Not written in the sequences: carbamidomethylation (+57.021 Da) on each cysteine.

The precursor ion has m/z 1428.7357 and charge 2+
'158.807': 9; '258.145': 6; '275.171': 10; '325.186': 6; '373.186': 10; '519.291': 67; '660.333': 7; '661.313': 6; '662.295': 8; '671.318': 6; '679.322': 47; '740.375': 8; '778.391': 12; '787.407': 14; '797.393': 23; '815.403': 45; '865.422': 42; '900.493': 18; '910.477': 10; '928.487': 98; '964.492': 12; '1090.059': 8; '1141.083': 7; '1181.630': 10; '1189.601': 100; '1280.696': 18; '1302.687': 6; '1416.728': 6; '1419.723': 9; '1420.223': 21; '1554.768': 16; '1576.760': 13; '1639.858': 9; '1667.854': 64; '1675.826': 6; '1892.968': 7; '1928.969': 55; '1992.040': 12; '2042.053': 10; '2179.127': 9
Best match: IYQTATHLPK(+27.99)VCNIPQVSVCPFQK
Confidence in the match: probable, 90%
Modifications: formylation on K10 | Monoisotopic mass: 2855.4462 Da | Mass error: +3.7 ppm | Intensity explained: 98% | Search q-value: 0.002 | Measured neutral mass: 2855.457 Da | Stretches of unproven order: I1-T6, P9-K10, P15-Q16, P21-F22, Q23-K24
Fragment matches:
'158.807': 9 [?]; '258.145': 6 [y2-17]; '275.171': 10 [y2]; '325.186': 6 [int NIP]; '373.186': 10 [int PFQ]; '519.291': 67 [y4]; '660.333': 7 [b6-18]; '661.313': 6 [b6-17]; '662.295': 8 [y5-17]; '671.318': 6 [int PQVSVC]; '679.322': 47 [y5]; '740.375': 8 [int PK(+27.99)VCNI]; '778.391': 12 [y6]; '787.407': 14 [a7]; '797.393': 23 [b7-18]; '815.403': 45 [b7]; '865.422': 42 [y7]; '900.493': 18 [a8]; '910.477': 10 [b8-18]; '928.487': 98 [b8]; '964.492': 12 [y8]; '1090.059': 8 [y18^2]; '1141.083': 7 [?]; '1181.630': 10 [b10]; '1189.601': 100 [y10]; '1280.696': 18 [b11]; '1302.687': 6 [y11]; '1416.728': 6 [y12]; '1419.723': 9 [p-18^2]; '1420.223': 21 [p-17^2]; '1554.768': 16 [b13]; '1576.760': 13 [y13]; '1639.858': 9 [a14]; '1667.854': 64 [b14]; '1675.826': 6 [y14]; '1892.968': 7 [b16]; '1928.969': 55 [y16]; '1992.040': 12 [b17]; '2042.053': 10 [y17]; '2179.127': 9 [y18]

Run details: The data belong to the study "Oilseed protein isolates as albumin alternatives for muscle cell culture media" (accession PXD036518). Conditions of this sample: organism: Brassica napus; material: rapeseed protein isolate; extract: alkaline extraction, acid precipitation, soluble at pH 7.2, ultrafiltration 3 kDa. Proteins were digested with trypsin. Setup: Orbitrap Exploris 480, HCD.